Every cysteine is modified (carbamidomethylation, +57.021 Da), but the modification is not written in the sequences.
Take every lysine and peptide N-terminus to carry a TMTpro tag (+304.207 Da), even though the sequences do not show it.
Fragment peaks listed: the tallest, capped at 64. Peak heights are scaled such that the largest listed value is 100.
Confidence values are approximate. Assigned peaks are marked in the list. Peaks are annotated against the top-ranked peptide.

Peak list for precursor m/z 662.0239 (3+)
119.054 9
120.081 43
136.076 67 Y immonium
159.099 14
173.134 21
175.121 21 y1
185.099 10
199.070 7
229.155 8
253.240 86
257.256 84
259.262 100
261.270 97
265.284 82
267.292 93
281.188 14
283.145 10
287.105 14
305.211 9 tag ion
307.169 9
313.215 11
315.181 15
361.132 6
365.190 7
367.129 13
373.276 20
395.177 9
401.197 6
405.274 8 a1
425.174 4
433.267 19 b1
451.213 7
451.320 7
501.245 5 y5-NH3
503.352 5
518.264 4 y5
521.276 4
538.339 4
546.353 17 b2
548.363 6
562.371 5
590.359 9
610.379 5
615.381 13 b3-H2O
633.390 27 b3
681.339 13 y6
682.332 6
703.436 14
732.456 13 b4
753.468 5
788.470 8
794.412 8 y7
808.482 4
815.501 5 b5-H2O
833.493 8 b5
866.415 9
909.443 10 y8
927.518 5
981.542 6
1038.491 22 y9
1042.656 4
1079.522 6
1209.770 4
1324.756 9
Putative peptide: QLSVTLEDLYNGATR
Certainty: 0.99
Calculated monoisotopic mass: 1983.0598 Da
Mass error: -5.0 ppm
Explained intensity: 22%
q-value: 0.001
Measured neutral mass: 1983.050 Da
Order taken from the database: N11-T14

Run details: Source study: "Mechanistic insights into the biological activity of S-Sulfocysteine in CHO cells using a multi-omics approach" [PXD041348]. The material is from Cricetulus griseus. Conditions of this sample: run type: fraction series; strain: CHO-K1 GS; material: cells; extract: tryptic peptides, high pH reversed-phase fraction; fraction: fraction 3. The protease used was trypsin. The peptides were measured on timsTOF Pro.